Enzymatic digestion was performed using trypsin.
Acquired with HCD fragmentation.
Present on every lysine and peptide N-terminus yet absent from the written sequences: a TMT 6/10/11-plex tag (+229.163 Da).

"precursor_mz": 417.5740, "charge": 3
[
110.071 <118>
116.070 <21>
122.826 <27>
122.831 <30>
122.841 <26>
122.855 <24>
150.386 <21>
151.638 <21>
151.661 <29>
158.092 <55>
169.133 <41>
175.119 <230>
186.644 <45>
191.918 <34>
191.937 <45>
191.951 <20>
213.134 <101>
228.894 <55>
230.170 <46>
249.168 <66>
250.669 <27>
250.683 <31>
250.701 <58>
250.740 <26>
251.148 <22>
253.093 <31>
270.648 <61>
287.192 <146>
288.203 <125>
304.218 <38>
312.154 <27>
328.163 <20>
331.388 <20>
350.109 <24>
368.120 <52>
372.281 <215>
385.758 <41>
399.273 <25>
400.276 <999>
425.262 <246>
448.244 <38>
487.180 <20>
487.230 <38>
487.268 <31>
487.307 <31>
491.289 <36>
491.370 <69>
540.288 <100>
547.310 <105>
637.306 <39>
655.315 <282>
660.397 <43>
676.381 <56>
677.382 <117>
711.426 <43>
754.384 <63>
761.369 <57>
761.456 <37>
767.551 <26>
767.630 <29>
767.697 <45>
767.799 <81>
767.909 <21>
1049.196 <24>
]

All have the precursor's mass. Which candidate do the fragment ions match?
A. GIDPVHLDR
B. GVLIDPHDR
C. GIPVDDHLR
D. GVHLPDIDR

C, peptide GIPVDDHLR.

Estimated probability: 99%
Fragment ions:
- b(2), 400.276
- y(5), 655.315
- y(3), 425.262
- y(1), 175.119
- a(2), 372.281
- b(1), 287.192
- y(2), 288.203
- Imm-H, 110.071
- y(3)^2+, 213.134
- y(4), 540.288
- y(6), 754.384
- y(4)^2+, 270.648
- y(1)-NH3, 158.092
- internal DDH, 368.120
- intact tag, 230.170
- b(5), 711.426
- y(5)-H2O, 637.306
- internal DH, 253.093
- internal PVD, 312.154
- y(5)^2+, 328.163